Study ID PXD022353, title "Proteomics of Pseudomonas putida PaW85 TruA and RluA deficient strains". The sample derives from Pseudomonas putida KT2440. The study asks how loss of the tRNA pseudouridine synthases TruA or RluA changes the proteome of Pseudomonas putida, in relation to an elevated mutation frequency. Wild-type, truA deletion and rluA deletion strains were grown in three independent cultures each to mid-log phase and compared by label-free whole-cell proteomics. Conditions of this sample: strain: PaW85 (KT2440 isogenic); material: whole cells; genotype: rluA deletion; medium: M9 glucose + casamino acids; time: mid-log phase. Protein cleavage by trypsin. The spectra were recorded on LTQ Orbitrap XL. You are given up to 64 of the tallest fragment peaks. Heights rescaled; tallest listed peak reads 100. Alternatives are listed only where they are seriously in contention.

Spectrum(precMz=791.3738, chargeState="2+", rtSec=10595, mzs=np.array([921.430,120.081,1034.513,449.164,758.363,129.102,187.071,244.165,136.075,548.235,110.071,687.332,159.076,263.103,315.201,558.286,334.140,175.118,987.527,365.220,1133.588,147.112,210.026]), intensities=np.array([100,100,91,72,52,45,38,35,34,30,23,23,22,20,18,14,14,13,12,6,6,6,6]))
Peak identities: 120.081 immonium F, 129.102 y1-H2O, 136.075 immonium Y, 147.112 y1, 159.076 a2, 187.071 b2, 244.165 y2, 263.103 internal FD, 315.201 y3, 334.140 b3, 449.164 b4, 548.235 b5, 558.286 y6, 687.332 y7, 758.363 y8, 921.430 y9, 1034.513 y10, 1133.588 y11
Candidates, best first:
* DAFDVLYAEGADAPK: 0.99
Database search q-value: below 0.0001
From protein: Allantoinase (puuE, Q88F13)
Location: 238-252
Protein's organism: Pseudomonas putida